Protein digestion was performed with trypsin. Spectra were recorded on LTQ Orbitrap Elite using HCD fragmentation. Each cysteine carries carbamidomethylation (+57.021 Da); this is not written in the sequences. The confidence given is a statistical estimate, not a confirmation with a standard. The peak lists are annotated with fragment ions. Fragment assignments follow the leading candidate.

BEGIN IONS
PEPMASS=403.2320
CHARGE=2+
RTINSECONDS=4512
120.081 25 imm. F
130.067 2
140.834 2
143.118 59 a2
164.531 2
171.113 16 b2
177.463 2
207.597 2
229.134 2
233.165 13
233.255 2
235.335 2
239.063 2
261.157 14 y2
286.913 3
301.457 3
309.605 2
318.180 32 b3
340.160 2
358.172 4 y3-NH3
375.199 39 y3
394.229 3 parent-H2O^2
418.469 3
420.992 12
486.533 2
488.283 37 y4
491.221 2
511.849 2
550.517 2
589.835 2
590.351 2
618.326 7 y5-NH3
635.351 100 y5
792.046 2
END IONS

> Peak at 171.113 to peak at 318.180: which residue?
Observed 147.067, residue mass 147.068, matched to phenylalanine (F).

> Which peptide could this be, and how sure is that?
GLFINNK
Chance of being right: 0.95
Also possible: none

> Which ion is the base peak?
The signal at m/z 635.351 corresponds to y5, namely the last 5 residues (FINNK), charge 1+.

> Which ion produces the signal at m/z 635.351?
Ion: y5. m/z: 635.351. Corresponds to the last 5 residues (FINNK), charge 1+.

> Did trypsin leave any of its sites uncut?
No missed sites.

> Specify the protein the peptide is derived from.
Potassium-activated aldehyde dehydrogenase, mitochondrial (ALD4, P46367), residues 46 to 52 (not unique: other genes encoding it, 1).